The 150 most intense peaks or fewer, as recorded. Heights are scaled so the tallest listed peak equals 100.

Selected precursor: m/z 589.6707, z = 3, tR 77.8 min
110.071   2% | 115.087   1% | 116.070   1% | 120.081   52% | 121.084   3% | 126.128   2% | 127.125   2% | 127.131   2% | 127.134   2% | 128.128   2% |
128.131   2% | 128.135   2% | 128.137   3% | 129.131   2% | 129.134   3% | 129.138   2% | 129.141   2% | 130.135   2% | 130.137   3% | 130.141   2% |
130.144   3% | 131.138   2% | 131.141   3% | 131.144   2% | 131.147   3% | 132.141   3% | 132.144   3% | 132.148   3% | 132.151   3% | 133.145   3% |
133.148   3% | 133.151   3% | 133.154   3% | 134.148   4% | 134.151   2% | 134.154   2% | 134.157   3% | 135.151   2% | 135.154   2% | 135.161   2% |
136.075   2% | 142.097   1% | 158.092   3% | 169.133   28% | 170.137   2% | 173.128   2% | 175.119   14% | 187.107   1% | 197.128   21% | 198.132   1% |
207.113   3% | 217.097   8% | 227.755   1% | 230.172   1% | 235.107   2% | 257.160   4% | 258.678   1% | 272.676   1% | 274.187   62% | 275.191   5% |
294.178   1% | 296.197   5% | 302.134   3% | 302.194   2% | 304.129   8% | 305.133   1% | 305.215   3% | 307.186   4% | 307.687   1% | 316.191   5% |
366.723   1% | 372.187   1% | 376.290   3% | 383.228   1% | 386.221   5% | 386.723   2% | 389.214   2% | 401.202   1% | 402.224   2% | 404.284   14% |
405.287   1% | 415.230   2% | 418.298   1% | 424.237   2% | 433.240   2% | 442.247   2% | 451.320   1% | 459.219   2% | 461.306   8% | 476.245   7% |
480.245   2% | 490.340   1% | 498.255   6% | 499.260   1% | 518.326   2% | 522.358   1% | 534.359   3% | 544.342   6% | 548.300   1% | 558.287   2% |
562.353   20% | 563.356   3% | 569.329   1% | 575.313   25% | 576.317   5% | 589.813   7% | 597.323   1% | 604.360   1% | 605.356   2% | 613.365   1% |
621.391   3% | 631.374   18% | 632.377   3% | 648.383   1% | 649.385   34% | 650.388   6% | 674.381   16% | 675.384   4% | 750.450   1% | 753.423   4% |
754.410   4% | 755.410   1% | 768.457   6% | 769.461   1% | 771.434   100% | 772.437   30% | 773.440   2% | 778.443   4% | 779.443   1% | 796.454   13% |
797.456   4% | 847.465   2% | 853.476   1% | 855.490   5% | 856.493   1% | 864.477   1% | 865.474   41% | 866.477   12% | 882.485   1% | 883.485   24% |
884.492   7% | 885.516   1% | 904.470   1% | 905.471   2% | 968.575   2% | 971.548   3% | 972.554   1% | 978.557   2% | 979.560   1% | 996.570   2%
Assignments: 771.434: y(7); 274.187: y(2); 120.081: imm(F); 865.474: b(6)-H2O; 649.385: b(4); 772.437: y(7) isotope; 169.133: int(PV-CO); 575.313: y(5); 883.485: b(6); 197.128: int(PV); 562.353: b(3); 631.374: b(4)-H2O; 674.381: y(6); 404.284: b(1); 175.119: y(1); 796.454: b(5); 866.477: b(6)-H2O isotope; 217.097: int(SF-H2O); 461.306: b(2); 884.492: b(6) isotope; 476.245: y(4); 498.255: int(PVVSD); 650.388: b(4) isotope; 544.342: b(3)-H2O; 768.457: a(5); 386.221: y(7)^2+; 855.490: a(6); 576.317: y(5) isotope; 296.197: int(PVV); 275.191: y(2) isotope; 778.443: b(5)-H2O; 134.148: tag reporter; 754.410: y(7)-NH3; 257.160: y(2)-NH3; 675.384: y(6) isotope; 797.456: b(5) isotope; 753.423: y(7)-H2O; 971.548: y(9); 133.154: tag reporter; 207.113: int(SF-CO); 130.144: tag reporter; 376.290: a(1); 133.151: tag reporter; 132.148: tag reporter; 302.134: int(VSD); 132.151: tag reporter; 132.141: tag reporter; 133.148: tag reporter; 305.215: intact tag; 132.144: tag reporter; 563.356: b(3) isotope; 134.157: tag reporter; 632.377: b(4)-H2O isotope; 133.145: tag reporter; 129.134: tag reporter; 131.147: tag reporter; 621.391: a(4); 128.137: tag reporter; 131.141: tag reporter; 534.359: a(3); 130.137: tag reporter; 121.084: imm(F) isotope; 158.092: y(1)-NH3; 135.154: tag reporter; 134.154: tag reporter; 135.161: tag reporter; 129.138: tag reporter; 131.144: tag reporter; 978.557: b(7)-H2O; 126.128: tag reporter; 127.134: tag reporter; 130.141: tag reporter; 128.131: tag reporter; 130.135: tag reporter; 135.151: tag reporter; 134.151: tag reporter; 129.141: tag reporter; 386.723: y(7)^2+ isotope; 127.125: tag reporter; 389.214: y(3); 129.131: tag reporter; 459.219: y(4)-NH3; 131.138: tag reporter; 127.131: tag reporter; 128.128: tag reporter; 170.137: int(PV-CO) isotope; 996.570: b(7); 968.575: a(7); 558.287: y(5)-NH3; 773.440: y(7) 2nd isotope; 235.107: int(SF); 128.135: tag reporter; 198.132: int(PV) isotope; 401.202: int(VVSD); 405.287: b(1) isotope; 372.187: y(3)-NH3; 972.554: y(9) isotope; 769.461: a(5) isotope; 856.493: a(6) isotope; 779.443: b(5)-H2O isotope; 597.323: int(PVVSDV); 383.228: int(PVVS); 187.107: int(VS); 979.560: b(7)-H2O isotope; 499.260: int(PVVSD) isotope; 755.410: y(7)-NH3 isotope
Putative IDs:
1) (tmtpro)-VGTSFSIPVVSDVR	0.99
Mods: a TMTpro tag on the N-terminus
Precursor error: +0.2 ppm
Matched intensity: 91%
Cleavages seen: 13 of 13
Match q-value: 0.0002
Protein: Ribosomal RNA small subunit methyltransferase NEP1 (EMG1, Q92979)
Location: 174-187
Order not fixed by the main ion series: none

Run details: The origin of the sample is Homo sapiens. The enzyme used for digestion was trypsin. The data were collected using HCD fragmentation.